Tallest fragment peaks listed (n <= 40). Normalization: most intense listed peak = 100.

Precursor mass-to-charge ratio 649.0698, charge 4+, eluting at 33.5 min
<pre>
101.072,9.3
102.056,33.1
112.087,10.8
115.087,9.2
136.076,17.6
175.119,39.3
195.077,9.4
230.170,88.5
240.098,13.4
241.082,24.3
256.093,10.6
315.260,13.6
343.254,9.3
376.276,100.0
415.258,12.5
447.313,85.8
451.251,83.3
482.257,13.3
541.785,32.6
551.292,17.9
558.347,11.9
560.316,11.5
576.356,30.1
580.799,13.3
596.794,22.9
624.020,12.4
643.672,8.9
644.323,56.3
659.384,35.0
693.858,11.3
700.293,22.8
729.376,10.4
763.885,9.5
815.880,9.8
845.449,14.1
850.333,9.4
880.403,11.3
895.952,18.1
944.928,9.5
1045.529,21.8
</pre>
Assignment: [TMT6plex]-HDCDLLREQYEEEQEAK[TMT6plex] [strong]
Backbone bonds with an ion: 6 of 16
Measured neutral mass: 2592.250 Da
Identified fragments:
<pre>
101.072,9.3 "immonium Q"
102.056,33.1 "immonium E"
112.087,10.8 "immonium R-NH3"
115.087,9.2 "none"
136.076,17.6 "immonium Y"
175.119,39.3 "none"
195.077,9.4 "none"
230.170,88.5 "cleaved tag"
240.098,13.4 "none"
241.082,24.3 "none"
256.093,10.6 "none"
315.260,13.6 "none"
343.254,9.3 "none"
376.276,100.0 "y1"
415.258,12.5 "none"
447.313,85.8 "y2"
451.251,83.3 "none"
482.257,13.3 "b2"
541.785,32.6 "b7(2+)"
551.292,17.9 "none"
558.347,11.9 "y3-H2O"
560.316,11.5 "none"
576.356,30.1 "y3"
580.799,13.3 "none"
596.794,22.9 "none"
624.020,12.4 "none"
643.672,8.9 "none"
644.323,56.3 "none"
659.384,35.0 "none"
693.858,11.3 "none"
700.293,22.8 "b4"
729.376,10.4 "none"
763.885,9.5 "none"
815.880,9.8 "none"
845.449,14.1 "none"
850.333,9.4 "none"
880.403,11.3 "none"
895.952,18.1 "none"
944.928,9.5 "none"
1045.529,21.8 "none"
</pre>

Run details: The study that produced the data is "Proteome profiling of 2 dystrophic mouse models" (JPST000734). The sample material stems from Mus musculus. The sample: strain: C57BL/6 background; material: tibialis anterior muscle; health: mixed: healthy and Duchenne muscular dystrophy models; time: 16 weeks of age; multiplexed genotypes: wild type, mdx, mdx52 (3 mice each); fraction: IEF fraction 31. Digestion of the proteins employed trypsin. Run on Q Exactive, fragmented with HCD.